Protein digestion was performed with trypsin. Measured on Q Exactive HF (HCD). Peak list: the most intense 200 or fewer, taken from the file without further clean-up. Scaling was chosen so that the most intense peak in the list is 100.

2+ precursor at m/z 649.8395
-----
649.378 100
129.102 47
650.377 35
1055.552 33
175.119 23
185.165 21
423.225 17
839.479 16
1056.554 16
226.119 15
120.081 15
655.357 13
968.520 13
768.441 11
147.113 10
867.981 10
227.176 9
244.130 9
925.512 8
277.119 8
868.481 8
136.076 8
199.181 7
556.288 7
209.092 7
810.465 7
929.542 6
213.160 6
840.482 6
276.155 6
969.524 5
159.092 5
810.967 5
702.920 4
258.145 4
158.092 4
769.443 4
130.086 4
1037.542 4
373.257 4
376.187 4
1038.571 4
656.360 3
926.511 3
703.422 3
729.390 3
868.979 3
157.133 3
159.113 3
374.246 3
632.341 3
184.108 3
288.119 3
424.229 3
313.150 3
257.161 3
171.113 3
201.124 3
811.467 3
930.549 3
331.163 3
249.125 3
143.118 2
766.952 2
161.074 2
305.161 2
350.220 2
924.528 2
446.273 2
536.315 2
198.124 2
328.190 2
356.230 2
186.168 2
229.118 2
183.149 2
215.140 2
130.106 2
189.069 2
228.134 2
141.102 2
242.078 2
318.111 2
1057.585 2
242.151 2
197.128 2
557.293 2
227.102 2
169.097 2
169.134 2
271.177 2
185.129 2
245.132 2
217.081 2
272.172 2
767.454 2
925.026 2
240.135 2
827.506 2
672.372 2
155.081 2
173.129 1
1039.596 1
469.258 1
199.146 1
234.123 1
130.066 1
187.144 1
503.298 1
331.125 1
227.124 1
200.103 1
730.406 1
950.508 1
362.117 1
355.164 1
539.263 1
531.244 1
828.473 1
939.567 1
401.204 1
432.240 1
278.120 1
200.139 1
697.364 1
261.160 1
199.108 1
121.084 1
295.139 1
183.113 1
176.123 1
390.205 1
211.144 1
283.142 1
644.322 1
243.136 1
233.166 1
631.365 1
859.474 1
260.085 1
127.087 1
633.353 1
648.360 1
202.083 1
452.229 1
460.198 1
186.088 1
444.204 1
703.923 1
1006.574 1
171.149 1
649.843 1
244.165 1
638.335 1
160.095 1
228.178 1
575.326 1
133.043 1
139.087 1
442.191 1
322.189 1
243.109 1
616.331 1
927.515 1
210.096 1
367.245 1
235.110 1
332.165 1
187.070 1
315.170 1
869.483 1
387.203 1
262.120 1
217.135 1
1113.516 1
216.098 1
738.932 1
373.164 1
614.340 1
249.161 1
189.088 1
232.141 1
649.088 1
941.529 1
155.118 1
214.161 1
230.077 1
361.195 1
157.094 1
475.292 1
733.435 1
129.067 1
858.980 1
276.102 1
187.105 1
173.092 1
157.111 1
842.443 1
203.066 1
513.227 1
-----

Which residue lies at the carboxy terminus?
R (arginine).

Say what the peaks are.
175.119 → y1
322.189 → y2
469.258 → y3
556.288 → y4
655.357 → y5
768.441 → y6
839.479 → y7
968.520 → y8
1055.552 → y9
244.130 → b2
331.163 → b3
531.244 → b5
644.322 → b6
158.092 → y1-NH3
305.161 → y2-NH3
452.229 → y3-NH3
539.263 → y4-NH3
638.335 → y5-NH3
950.508 → y8-H2O
1037.542 → y9-H2O
226.119 → b2-H2O
227.102 → b2-NH3
313.150 → b3-H2O
442.191 → b4-H2O
513.227 → b5-H2O
616.331 → a6
649.843 → prec 2+
288.119 → int SEA
401.204 → int SEAI
120.081 → Imm-F
121.084 → Imm-F M+1
176.123 → y1 M+1
227.124 → b2-H2O M+1
245.132 → b2 M+1
332.165 → b3 M+1
557.293 → y4 M+1
656.360 → y5 M+1
769.443 → y6 M+1
840.482 → y7 M+1
969.524 → y8 M+1
1056.554 → y9 M+1

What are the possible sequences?
#1 DKSEAIVSFFR: 0.99
Likely also present: VLDSGAPIRIPVGPETLGR, charge 3, m/z 649.70; its peaks: b2 213.160, y2 232.141, b3 328.190, y4 446.273, y6 672.372, y7 729.390, y9 925.512